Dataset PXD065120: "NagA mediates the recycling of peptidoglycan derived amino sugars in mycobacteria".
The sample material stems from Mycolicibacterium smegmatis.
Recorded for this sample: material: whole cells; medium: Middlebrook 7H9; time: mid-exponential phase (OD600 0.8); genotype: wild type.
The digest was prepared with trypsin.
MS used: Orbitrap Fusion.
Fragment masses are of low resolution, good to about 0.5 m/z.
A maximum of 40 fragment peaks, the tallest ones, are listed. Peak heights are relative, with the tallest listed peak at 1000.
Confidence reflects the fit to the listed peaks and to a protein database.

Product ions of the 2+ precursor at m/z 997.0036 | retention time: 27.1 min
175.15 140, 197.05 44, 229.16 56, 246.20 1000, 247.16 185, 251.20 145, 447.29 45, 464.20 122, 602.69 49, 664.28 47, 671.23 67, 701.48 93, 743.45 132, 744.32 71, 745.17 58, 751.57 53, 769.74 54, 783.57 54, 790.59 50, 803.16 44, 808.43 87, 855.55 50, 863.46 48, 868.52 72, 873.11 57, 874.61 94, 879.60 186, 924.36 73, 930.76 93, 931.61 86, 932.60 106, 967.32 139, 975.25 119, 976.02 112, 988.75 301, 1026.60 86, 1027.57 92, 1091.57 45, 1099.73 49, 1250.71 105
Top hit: IHGRPGFHAETSAGTIDAR
Reliability: fairly confident, 90%
Other possibilities: none
PTMs: none; Chemical formula: C85H133N29O27; Cleavages seen: 6 of 18; Protein match: Flavin-containing monooxygenase FMO (MSMEI_1641, I7FGZ2); Species: Mycolicibacterium smegmatis; Order not shown by the fragments: I1-H2, G3-R4, P5-H8, A9-T11, S12-D17
Fragment ions:
175.15 140 [y(1)], 197.05 44 [unassigned], 229.16 56 [y(2)-17], 246.20 1000 [y(2)], 247.16 185 [unassigned], 251.20 145 [b(2)], 447.29 45 [b(4)-17], 464.20 122 [b(4)], 602.69 49 [unassigned], 664.28 47 [unassigned], 671.23 67 [unassigned], 701.48 93 [unassigned], 743.45 132 [unassigned], 744.32 71 [unassigned], 745.17 58 [unassigned], 751.57 53 [unassigned], 769.74 54 [unassigned], 783.57 54 [unassigned], 790.59 50 [y(8)], 803.16 44 [unassigned], 808.43 87 [unassigned], 855.55 50 [unassigned], 863.46 48 [unassigned], 868.52 72 [unassigned], 873.11 57 [unassigned], 874.61 94 [a(8) or b(17)^2+], 879.60 186 [unassigned], 924.36 73 [unassigned], 930.76 93 [unassigned], 931.61 86 [unassigned], 932.60 106 [unassigned], 967.32 139 [unassigned], 975.25 119 [unassigned], 976.02 112 [unassigned], 988.75 301 [unassigned], 1026.60 86 [unassigned], 1027.57 92 [unassigned], 1091.57 45 [y(11)], 1099.73 49 [unassigned], 1250.71 105 [unassigned]